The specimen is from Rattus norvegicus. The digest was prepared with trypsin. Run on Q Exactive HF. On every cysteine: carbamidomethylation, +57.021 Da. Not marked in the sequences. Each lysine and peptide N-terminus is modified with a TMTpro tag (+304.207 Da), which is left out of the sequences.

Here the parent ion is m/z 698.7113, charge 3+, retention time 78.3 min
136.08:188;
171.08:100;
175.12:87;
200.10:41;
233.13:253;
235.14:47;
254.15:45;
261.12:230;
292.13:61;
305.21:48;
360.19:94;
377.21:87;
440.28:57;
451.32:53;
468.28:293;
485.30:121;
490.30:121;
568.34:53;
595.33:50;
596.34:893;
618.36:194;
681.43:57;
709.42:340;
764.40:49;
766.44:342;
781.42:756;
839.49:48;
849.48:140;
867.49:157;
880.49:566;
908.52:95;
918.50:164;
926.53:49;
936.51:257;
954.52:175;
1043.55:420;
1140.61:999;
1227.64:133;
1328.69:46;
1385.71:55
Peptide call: YQLGTSPYVYQLTTR (confidence 0.99)
Modifications: only the fixed ones; Calculated mass: 2093.1118 Da; Intensity explained: 91%; Bond coverage: 13 of 14; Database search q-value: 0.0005; Protein's organism: Rattus norvegicus; Residues the ladder does not order: none
Annotated peaks:
136.08:188 "Y immonium";
171.08:100 "?";
175.12:87 "y1";
200.10:41 "?";
233.13:253 "internal PY-CO";
235.14:47 "?";
254.15:45 "?";
261.12:230 "internal PY";
292.13:61 "internal YQ";
305.21:48 "intact tag";
360.19:94 "y3-NH3";
377.21:87 "y3";
440.28:57 "a1";
451.32:53 "?";
468.28:293 "b1";
485.30:121 "?";
490.30:121 "y4";
568.34:53 "a2";
595.33:50 "?";
596.34:893 "b2";
618.36:194 "y5";
681.43:57 "a3";
709.42:340 "b3";
764.40:49 "y6-NH3";
766.44:342 "b4";
781.42:756 "y6";
839.49:48 "a5";
849.48:140 "b5-H2O";
867.49:157 "b5";
880.49:566 "y7";
908.52:95 "?";
918.50:164 "?";
926.53:49 "a6";
936.51:257 "b6-H2O";
954.52:175 "b6";
1043.55:420 "y8";
1140.61:999 "y9";
1227.64:133 "y10";
1328.69:46 "y11";
1385.71:55 "y12"